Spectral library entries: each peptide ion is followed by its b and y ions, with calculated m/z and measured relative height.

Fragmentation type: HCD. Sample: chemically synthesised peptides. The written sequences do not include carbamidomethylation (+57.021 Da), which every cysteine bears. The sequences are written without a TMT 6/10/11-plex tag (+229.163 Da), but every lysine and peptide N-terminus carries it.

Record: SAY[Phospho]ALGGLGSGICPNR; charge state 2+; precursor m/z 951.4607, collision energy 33
{175.12, 729} y1
{289.16, 80} y2
{317.20, 889} b1
{386.21, 749} y3
{388.24, 599} b2
{546.25, 699} y4
{631.27, 440} b3
{659.33, 150} y5
{702.31, 669} b4
{716.35, 290} y6
{803.38, 280} y7
{815.39, 749} b5
{860.40, 749} y8
{872.41, 370} b6
{929.43, 390} b7
{973.49, 270} y9
{1030.51, 450} y10
{1042.52, 380} b8
{1087.53, 999} y11
{1099.54, 230} b9
{1200.62, 410} y12
{1271.65, 470} y13
{1356.68, 290} b12
{1514.68, 190} y14
{1516.71, 200} b13
{1585.72, 200} y15
{1727.80, 220} b15

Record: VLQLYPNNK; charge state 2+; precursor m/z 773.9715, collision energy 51
{329.24, 999} b1
{376.28, 100} y1
{442.32, 629} b2
{490.32, 50} y2
{570.38, 450} b3
{604.36, 40} y3
{683.47, 30} b4
{701.41, 70} y4

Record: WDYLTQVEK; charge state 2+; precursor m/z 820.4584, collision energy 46
{376.28, 240} y1
{416.25, 170} b1
{417.25, 20} y5²⁺
{505.32, 110} y2
{531.28, 999} b2
{604.39, 60} y3
{694.34, 230} b3
{732.45, 20} y4
{807.42, 100} b4
{833.49, 20} y5
{908.47, 40} b5
{1036.53, 20} b6

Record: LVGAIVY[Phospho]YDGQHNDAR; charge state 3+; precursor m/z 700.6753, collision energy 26
{246.16, 999} y2
{306.65, 150} y5²⁺
{343.25, 110} b1
{399.19, 539} y7²⁺
{442.32, 60} b2
{456.70, 100} y8²⁺
{475.23, 100} y4
{538.23, 190} y9²⁺
{570.38, 170} b4
{612.28, 180} y5
{659.75, 170} y10²⁺
{683.47, 450} b5
{709.28, 180} y11²⁺
{782.53, 260} b6
{797.36, 90} y7
{813.40, 130} b12²⁺
{870.42, 60} b13²⁺
{912.39, 170} y8
{927.93, 849} b14²⁺
{963.45, 110} b15²⁺
{1025.56, 90} b7
{1075.46, 60} y9
{1303.65, 180} b9
{1318.48, 60} y10

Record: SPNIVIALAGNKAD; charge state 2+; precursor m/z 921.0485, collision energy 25
{317.20, 699} b1
{528.30, 70} b3
{562.34, 60} y3
{641.38, 320} b4
{676.38, 50} y4
{733.40, 340} y5
{740.45, 350} b5
{762.95, 160} y13²⁺
{804.44, 320} y6
{819.01, 410} b12²⁺
{853.53, 330} b6
{854.53, 999} b13²⁺
{917.53, 220} y7
{924.57, 200} b7
{988.56, 390} y8
{1037.66, 180} b8
{1101.65, 230} y9
{1108.69, 190} b9
{1165.71, 30} b10
{1200.71, 190} y10
{1524.89, 280} y13

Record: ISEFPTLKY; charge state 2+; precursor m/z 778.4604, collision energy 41
{343.25, 390} b1
{430.29, 310} b2
{539.34, 390} y2
{559.33, 999} b3
{652.42, 200} y3
{687.92, 70} b8²⁺
{706.40, 539} b4
{753.47, 90} y4
{803.45, 60} b5
{850.52, 639} y5
{904.50, 170} b6
{997.59, 180} y6
{1017.58, 90} b7
{1126.63, 40} y7
{1213.67, 130} y8

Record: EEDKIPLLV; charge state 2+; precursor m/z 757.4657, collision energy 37
{231.17, 130} y2
{344.25, 10} y3
{359.21, 140} b1
{441.31, 110} y4
{480.77, 529} b4²⁺
{488.26, 90} b2
{537.32, 999} b5²⁺
{554.39, 10} y5
{585.84, 390} b6²⁺
{603.28, 450} b3
{642.38, 999} b7²⁺
{698.93, 360} b8²⁺
{911.65, 60} y6
{960.54, 120} b4
{1026.68, 20} y7
{1073.62, 90} b5
{1155.72, 20} y8

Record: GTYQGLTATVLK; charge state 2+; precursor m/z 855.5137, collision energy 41
{287.19, 250} b1
{376.28, 999} y1
{388.24, 529} b2
{489.36, 859} y2
{551.30, 420} b3
{588.43, 250} y3
{679.36, 569} b4
{689.48, 240} y4
{736.38, 599} b5
{760.51, 220} y5
{849.47, 529} b6
{861.56, 250} y6
{950.51, 360} b7
{974.64, 70} y7
{1021.55, 270} b8
{1031.67, 190} y8
{1122.60, 290} b9
{1159.72, 30} y9
{1221.67, 110} b10
{1322.79, 60} y10
{1334.75, 80} b11